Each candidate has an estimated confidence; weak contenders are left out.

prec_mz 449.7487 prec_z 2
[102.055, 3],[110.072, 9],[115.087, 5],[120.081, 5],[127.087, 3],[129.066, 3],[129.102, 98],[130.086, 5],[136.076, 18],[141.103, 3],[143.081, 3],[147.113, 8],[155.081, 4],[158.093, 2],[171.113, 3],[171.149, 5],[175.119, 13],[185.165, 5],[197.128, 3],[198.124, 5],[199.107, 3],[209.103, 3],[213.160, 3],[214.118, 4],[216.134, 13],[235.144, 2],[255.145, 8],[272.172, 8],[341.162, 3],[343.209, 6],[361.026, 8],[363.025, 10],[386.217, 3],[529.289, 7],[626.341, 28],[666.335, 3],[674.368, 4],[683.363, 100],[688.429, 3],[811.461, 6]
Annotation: [(683.36, "y6"), (626.34, "y5"), (216.13, "b2"), (175.12, "y1"), (255.15, "b3-H2O"), (272.17, "y2"), (529.29, "y4"), (343.21, "y3"), (811.46, "y7"), (198.12, "b2-H2O"), (155.08, "GP internal"), (666.34, "y6-NH3"), (199.11, "b2-NH3"), (127.09, "GP-CO internal"), (341.16, "GPW internal"), (158.09, "y1-NH3")]
Peptide call: SKGPWAPR (0.99)
PTMs: none | Molecular formula: C41H63N13O10 | Calculated mass: 897.4821 Da | Error: +0.8 ppm | Measured neutral mass: 897.483 Da | Order taken from the database: none

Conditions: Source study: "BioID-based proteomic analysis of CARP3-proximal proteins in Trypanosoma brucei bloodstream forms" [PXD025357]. Organism of origin: Trypanosoma brucei. Sample details: material: cells; time: bloodstream form. Protease used: trypsin. The measurements were made on Q Exactive. The software merged each recognised isotope cluster into one peak at charge 1.